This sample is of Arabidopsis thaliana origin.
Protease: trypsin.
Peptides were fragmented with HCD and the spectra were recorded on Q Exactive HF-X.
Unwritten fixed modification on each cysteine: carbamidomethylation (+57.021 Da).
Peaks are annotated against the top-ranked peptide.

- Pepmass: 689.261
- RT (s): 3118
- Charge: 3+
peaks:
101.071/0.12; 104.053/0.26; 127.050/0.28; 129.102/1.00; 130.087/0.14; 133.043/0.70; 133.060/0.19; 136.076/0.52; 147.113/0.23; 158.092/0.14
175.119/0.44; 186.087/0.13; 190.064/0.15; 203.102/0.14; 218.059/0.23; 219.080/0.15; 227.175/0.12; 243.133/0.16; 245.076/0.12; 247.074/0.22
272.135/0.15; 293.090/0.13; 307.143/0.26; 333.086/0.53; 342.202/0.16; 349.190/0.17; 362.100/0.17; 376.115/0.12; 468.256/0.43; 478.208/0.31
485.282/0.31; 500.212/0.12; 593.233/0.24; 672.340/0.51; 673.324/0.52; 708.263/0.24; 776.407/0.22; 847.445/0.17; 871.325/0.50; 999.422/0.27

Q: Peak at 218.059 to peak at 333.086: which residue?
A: The match is aspartate (D): gap 115.027, residue mass 115.027.

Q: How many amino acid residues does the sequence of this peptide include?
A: Residues: 17.

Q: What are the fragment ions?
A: 104.053 is imm(M); 129.102 is y1-H2O; 130.087 is y1-NH3; 133.043 is a1; 136.076 is imm(Y); 147.113 is y1; 190.064 is a2; 218.059 is b2; 219.080 is int. DM-CO; 243.133 is int. EI; 245.076 is int. DE; 247.074 is int. DM; 307.143 is y2; 333.086 is b3; 362.100 is int. DMD; 376.115 is int. MDE; 478.208 is y4; 500.212 is y8²⁺; 593.233 is y5; 708.263 is y6; 871.325 is y7; 999.422 is y8

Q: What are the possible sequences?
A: CGDMDMDEIKYDDGNCK
Assignment confidence: firm, 99%

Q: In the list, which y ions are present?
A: y1, y2, y4, y5, y6, y7 and y8.

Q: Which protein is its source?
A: Receptor-like protein kinase FERONIA (FER, Q9SCZ4), residues 825 to 841; the same sequence is also encoded elsewhere (other genes: 4).

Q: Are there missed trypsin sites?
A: The number of missed sites is 1: after K10.